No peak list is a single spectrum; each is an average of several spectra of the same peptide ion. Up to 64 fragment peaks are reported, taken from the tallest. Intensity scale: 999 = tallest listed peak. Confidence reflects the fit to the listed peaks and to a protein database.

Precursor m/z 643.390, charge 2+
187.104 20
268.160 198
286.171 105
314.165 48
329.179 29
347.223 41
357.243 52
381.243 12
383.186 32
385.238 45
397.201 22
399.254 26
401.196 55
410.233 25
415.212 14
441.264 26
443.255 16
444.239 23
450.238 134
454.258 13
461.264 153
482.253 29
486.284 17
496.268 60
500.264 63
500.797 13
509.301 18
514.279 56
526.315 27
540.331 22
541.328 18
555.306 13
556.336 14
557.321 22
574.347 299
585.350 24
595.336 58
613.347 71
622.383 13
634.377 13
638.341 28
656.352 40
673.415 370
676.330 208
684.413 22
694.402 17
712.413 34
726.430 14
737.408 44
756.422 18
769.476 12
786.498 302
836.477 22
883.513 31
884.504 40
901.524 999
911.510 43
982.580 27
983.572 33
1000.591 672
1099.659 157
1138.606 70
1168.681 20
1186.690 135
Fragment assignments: y3 347.223; y4 461.264; y5 574.347; y6 673.415; y7 786.498; y8 901.524; y9 1000.591; y9²⁺ 500.797; y10 1099.659; y11 1186.690; b2 187.104; b3 286.171; b4 385.238; b5 500.264; b6 613.347; b7 712.413; y4-H2O 443.255; y4-NH3 444.239; y5-H2O 556.336; y5-NH3 557.321; y7-NH3 769.476; y8-H2O 883.513; y8-NH3 884.504; y9-H2O 982.580; y9-NH3 983.572; y10-H2O²⁺ 541.328; y11-H2O 1168.681; b3-H2O 268.160; b5-H2O 482.253; b6-H2O 595.336; b7-H2O 694.402; a4 357.243; a6 585.350; a7 684.413; precursor-H2O²⁺ 634.377; int VVD 314.165; int INT 329.179; int SVVD 401.196; int DLVI 441.264
Call: VSVVDLVINTVK
How sure: 0.99
Modified residues: none | Chemical formula: C58H104N14O18 | Theoretical neutral mass: 1284.7653 Da | Intensity explained: 81% | Cleavages seen: 9 of 11 | Stretches of unproven order: T10-K12

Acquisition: Species of origin: Zea mays. How were the ions fragmented? By CID.